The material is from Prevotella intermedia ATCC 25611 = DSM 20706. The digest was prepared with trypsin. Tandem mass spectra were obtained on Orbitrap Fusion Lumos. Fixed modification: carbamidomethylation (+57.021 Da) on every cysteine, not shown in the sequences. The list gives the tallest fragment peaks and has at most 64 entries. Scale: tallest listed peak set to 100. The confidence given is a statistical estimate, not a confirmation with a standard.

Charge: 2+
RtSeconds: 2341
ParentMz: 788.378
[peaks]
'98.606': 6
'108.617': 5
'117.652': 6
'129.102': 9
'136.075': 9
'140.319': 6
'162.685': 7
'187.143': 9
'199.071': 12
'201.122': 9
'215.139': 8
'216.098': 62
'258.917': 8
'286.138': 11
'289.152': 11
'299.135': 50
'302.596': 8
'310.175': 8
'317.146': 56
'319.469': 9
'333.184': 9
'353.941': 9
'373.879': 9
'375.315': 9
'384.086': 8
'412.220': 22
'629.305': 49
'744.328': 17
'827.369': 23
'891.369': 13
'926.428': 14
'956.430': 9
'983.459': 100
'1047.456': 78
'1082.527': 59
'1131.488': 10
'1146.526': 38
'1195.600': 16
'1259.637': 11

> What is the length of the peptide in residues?
The peptide has 14 residues.

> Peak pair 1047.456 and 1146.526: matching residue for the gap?
Peak-to-peak difference 99.070; matches valine (V), residue mass 99.068.

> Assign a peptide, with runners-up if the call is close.
TNTLVGVM(+15.99)DGYFSR 99%

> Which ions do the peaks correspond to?
629.305  y5
744.328  y6
891.369  y7
1047.456  y9
1146.526  y10
216.098  b2
317.146  b3
827.369  y7-CH4SO
983.459  y9-CH4SO
1082.527  y10-CH4SO
199.071  b2-NH3
299.135  b3-H2O
412.220  b4-H2O
289.152  a3
187.143  int TL-CO
215.139  int TL
136.075  Y immonium

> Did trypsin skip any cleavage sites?
No site was missed.

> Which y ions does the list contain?
y5, y6, y7, y9 and y10.

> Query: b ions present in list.
b2 and b3.

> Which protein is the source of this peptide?
Formate acetyltransferase (pflB, A0A2G8I7X0), residues 674 to 687 (other genes whose proteins hold it: 2).